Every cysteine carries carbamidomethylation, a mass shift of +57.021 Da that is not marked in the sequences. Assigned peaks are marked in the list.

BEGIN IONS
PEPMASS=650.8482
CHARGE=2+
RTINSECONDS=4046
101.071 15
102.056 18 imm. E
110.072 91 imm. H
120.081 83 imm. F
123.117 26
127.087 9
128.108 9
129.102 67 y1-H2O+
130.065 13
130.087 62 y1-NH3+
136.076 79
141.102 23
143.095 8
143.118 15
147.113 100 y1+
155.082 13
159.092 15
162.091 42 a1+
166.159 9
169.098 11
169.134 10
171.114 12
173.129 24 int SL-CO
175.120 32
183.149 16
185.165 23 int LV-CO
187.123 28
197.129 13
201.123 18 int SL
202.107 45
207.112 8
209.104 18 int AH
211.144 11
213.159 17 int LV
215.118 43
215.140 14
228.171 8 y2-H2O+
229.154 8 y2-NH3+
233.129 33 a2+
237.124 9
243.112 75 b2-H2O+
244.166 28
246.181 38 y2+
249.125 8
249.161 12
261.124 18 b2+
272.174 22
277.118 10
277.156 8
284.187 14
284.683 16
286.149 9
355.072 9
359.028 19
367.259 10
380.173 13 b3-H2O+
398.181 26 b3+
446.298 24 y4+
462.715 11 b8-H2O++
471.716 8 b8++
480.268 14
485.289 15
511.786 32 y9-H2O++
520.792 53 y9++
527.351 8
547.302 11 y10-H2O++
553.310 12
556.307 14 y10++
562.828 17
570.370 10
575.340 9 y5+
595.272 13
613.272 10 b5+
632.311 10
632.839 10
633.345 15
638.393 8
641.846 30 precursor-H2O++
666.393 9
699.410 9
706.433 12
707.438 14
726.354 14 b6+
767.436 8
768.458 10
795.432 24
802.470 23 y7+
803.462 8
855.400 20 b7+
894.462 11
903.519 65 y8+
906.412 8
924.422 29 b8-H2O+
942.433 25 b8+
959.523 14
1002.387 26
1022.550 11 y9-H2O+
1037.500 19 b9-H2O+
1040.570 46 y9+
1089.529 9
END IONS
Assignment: (ac)-FAHTNIESLVK
Confidence: 80%
Could also be: -
Neutral mass: 1299.682 Da

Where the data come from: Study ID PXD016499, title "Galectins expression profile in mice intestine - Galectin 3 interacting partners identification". The biological material was derived from Mus musculus. Recorded for this sample: strain: C57BL/6; material: jejunum enterocytes. The enzyme used for digestion was trypsin. Fragmentation method: HCD.